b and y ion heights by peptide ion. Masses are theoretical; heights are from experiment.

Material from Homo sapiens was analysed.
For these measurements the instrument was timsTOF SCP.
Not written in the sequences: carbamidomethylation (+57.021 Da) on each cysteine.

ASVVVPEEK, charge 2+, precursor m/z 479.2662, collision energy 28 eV
-----
- 258.145;2051 (b3)
- 276.155;2168 (y2)
- 357.213;2098 (b4)
- 405.198;1189 (y3)
- 456.282;1912 (b5)
- 502.251;10000 (y4)
- 601.319;5757 (y5)
- 700.388;7344 (y6)
- 799.456;2448 (y7)
- 886.488;769 (y8)
-----

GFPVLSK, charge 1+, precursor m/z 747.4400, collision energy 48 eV
-----
- 205.097;2532 (b2)
- 234.145;2705 (y2)
- 302.150;5449 (b3)
- 347.229;4121 (y3)
- 401.218;2661 (b4)
- 514.302;4763 (b5)
- 543.350;10000 (y5)
- 690.419;2576 (y6)
-----

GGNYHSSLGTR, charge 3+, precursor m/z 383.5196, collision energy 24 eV
-----
- 333.188;2236 (y3)
- 379.201;10000 (y7++)
- 446.272;3291 (y4)
- 460.733;7891 (y8++)
- 517.754;3850 (y9++)
- 533.304;4473 (y5)
- 546.265;8013 (y10++)
- 620.336;8013 (y6)
- 757.395;4597 (y7)
-----

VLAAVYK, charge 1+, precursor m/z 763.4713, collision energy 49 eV
-----
- 213.160;7466 (b2)
- 284.197;5801 (b3)
- 310.176;1400 (y2)
- 355.234;7734 (b4)
- 409.245;7002 (y3)
- 454.302;10000 (b5)
- 480.282;3267 (y4)
- 551.319;3000 (y5)
- 617.366;4133 (b6)
- 664.403;3533 (y6)
-----

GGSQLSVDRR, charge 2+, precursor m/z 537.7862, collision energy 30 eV
-----
- 330.141;8086 (b4)
- 331.220;7563 (y2)
- 443.225;8784 (b5)
- 446.247;10000 (y3)
- 530.257;7739 (b6)
- 632.347;4434 (y5)
- 744.352;3391 (b8)
- 745.432;3303 (y6)
- 873.490;9307 (y7)
- 900.453;782 (b9)
-----

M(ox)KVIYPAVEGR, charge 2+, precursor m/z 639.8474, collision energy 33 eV
-----
- 375.206;5156 (b3)
- 460.251;4231 (y4)
- 488.290;10000 (b4)
- 628.341;4768 (y6)
- 651.353;4846 (b5)
- 791.405;4307 (y7)
- 904.489;5386 (y8)
- 1003.557;7617 (y9)
-----

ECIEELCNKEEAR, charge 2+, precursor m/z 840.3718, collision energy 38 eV
-----
- 290.081;5093 (b2)
- 375.199;7686 (y3)
- 504.241;7407 (y4)
- 532.207;10000 (b4)
- 661.250;7778 (b5)
- 746.379;4443 (y6)
- 774.334;6206 (b6)
- 906.410;1019 (y7)
- 1019.494;3057 (y8)
- 1148.536;5742 (y9)
- 1277.579;1666 (y10)
- 1390.663;7407 (y11)
-----

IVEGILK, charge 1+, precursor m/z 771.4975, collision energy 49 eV
-----
- 213.160;5850 (b2)
- 260.197;3728 (y2)
- 342.202;3899 (b3)
- 373.281;5000 (y3)
- 399.224;4492 (b4)
- 430.302;3220 (y4)
- 512.308;4321 (b5)
- 559.345;4238 (y5)
- 625.392;2034 (b6)
- 658.413;10000 (y6)
-----

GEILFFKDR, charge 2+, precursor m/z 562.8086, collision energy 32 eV
-----
- 290.146;1523 (y2)
- 300.155;1843 (b3)
- 413.239;3809 (b4)
- 418.241;1082 (y3)
- 560.308;962 (b5)
- 565.309;5752 (y4)
- 712.378;10000 (y5)
- 825.462;3105 (y6)
- 938.546;1182 (y7)
-----

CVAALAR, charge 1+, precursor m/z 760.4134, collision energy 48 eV
-----
- 260.106;5903 (b2)
- 331.143;5049 (b3)
- 359.240;7144 (y3)
- 402.181;10000 (b4)
- 430.277;4856 (y4)
- 515.265;6855 (b5)
- 586.302;6094 (b6)
- 600.383;8096 (y6)
-----